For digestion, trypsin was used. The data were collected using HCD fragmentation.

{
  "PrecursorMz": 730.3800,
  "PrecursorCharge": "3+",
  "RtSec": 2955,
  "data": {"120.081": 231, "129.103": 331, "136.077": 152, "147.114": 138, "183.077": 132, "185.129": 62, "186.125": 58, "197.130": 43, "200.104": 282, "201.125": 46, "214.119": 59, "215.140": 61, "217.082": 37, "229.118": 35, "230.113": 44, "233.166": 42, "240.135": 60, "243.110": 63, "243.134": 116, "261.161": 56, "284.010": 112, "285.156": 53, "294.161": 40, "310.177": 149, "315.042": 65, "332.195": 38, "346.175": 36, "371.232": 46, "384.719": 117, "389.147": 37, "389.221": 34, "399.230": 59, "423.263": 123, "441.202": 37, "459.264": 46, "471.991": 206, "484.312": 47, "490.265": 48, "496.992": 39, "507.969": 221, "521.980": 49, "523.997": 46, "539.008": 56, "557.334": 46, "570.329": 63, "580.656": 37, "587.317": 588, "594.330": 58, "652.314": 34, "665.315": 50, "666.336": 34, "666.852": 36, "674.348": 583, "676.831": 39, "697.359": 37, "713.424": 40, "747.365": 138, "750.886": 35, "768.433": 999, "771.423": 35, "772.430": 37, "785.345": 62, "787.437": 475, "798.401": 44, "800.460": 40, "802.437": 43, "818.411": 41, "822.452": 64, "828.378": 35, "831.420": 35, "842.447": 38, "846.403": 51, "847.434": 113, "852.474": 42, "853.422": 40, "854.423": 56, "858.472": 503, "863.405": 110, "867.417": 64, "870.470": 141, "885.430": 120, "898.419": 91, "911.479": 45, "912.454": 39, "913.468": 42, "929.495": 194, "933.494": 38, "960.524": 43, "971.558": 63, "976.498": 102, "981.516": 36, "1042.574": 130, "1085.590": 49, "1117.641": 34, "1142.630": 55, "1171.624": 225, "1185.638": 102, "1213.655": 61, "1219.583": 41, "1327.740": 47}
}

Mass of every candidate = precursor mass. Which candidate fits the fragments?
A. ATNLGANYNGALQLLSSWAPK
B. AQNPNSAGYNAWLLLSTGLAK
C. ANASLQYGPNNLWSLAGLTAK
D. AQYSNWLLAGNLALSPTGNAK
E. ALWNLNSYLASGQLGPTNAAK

Chosen: D (AQYSNWLLAGNLALSPTGNAK). Compare the matched b and y ions: 2 for A, 2 for B, 1 for C, 17 for D and 3 for E.

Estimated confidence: very likely, 90%
Labelled peaks: {"147.114": "y1+", "332.195": "y3+", "389.221": "y4+", "490.265": "y5+", "587.317": "y6+", "294.161": "y6++", "674.348": "y7+", "787.437": "y8+", "858.472": "y9+", "971.558": "y10+", "1085.590": "y11+", "1142.630": "y12+", "1213.655": "y13+", "870.470": "y17++", "200.104": "b2+", "863.405": "b7+", "976.498": "b8+", "129.103": "y1-H2O+", "201.125": "y2-NH3+", "285.156": "y6-H2O++", "183.077": "b2-NH3+", "243.110": "AGN internal", "136.077": "imm(Y)"}